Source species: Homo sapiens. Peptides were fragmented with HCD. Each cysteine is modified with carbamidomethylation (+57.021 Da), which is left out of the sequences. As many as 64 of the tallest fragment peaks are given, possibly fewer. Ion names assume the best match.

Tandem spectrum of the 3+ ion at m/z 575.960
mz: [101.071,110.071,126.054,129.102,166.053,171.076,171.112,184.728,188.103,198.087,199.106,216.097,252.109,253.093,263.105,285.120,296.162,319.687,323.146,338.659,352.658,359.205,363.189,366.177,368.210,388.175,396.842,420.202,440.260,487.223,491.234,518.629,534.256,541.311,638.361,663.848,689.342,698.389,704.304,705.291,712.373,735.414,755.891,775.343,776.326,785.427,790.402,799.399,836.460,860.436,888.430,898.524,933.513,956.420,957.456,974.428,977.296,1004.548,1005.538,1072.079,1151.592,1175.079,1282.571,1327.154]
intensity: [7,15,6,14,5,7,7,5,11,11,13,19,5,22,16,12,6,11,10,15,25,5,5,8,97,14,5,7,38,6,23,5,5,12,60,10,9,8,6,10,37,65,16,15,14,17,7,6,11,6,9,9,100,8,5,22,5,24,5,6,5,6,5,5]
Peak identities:
- 101.07: a1
- 110.07: H immonium
- 171.11: internal-PT-CO
- 188.10: a2
- 198.09: b2-H2O
- 199.11: internal-PT
- 216.10: b2
- 252.11: internal-GGH
- 285.12: b3-H2O
- 296.16: internal-PTP
- 319.69: y6++
- 323.15: internal-AGGH
- 352.66: b8-H2O++
- 359.21: y7-H2O++
- 368.21: y7++
- 388.18: b9-H2O++
- 440.26: y4
- 487.22: b11-H2O++
- 491.23: internal-PAGGHA
- 541.31: y5
- 638.36: y6
- 663.85: y14++
- 704.30: b8-H2O
- 705.29: b8-NH3
- 712.37: y15++
- 735.41: y7
- 755.89: y16++
- 775.34: b9-H2O
- 776.33: b9-NH3
- 790.40: y17-H2O++
- 799.40: y17++
- 836.46: y8
- 933.51: y9
- 974.43: b11-NH3
- 1004.55: y10
Rank 1: QSSPAGGHAPTPPTPAPR
Confidence in the match: very high, 99%
Also possible: none close
PTMs: none
Elemental formula: C74H116N24O24
Calculated mass: 1724.8594 Da
Explained intensity: 76%
Bonds covered: 11 of 17
Source protein: Programmed cell death 6-interacting protein (PDCD6IP, Q8WUM4)
Residues: 728-745